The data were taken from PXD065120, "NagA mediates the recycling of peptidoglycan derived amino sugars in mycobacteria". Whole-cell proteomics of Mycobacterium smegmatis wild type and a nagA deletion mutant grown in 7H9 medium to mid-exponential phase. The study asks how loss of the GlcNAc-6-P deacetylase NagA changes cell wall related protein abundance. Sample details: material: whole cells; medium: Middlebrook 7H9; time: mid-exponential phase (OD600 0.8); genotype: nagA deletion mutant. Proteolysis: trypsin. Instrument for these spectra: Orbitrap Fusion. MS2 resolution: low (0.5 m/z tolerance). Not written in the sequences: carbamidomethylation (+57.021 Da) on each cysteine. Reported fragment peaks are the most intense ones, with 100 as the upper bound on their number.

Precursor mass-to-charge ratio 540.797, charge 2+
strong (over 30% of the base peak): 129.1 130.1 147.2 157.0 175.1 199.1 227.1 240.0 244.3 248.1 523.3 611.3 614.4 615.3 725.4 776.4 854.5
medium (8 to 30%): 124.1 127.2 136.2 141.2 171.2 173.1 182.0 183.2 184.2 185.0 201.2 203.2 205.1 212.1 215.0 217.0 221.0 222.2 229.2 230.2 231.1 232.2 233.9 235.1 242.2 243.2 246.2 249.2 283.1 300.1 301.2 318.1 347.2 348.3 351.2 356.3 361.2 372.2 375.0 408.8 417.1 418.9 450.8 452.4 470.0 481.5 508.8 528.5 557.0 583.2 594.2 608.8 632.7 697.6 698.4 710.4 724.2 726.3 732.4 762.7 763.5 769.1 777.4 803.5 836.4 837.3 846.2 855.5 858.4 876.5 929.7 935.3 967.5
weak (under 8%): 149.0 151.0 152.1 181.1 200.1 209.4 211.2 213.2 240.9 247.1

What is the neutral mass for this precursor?
1079.579 Da, which is the difference m/z − 1.00728 multiplied by 2.

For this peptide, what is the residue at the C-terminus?
Residue: lysine (K).

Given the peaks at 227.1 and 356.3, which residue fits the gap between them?
The spacing of 129.2 matches glutamate (E), whose residue mass is 129.0.

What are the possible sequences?
#1 ILEMAAAHPK, 99%

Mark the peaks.
y1-H2O 129.1, y1 147.2, a2 199.1, b2-H2O 209.4, b2 227.1, y2 244.3, b3 356.3, y4 452.4, y5 523.3, y7 725.4, y7+i 726.3, y8-H2O 836.4, y8-H2O+i 837.3, y8 854.5, y8+i 855.5, y9 967.5

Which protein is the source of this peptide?
L-erythrulose-1-phosphate isomerase (lerI, A0R756), residues 251 to 260.

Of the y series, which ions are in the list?
y1, y2, y4, y5, y7, y8 and y9.

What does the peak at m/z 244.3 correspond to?
The peak at m/z 244.3 is assigned to y2, which represents the last 2 residues (PK), charge 1+.

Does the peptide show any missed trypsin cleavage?
There are none.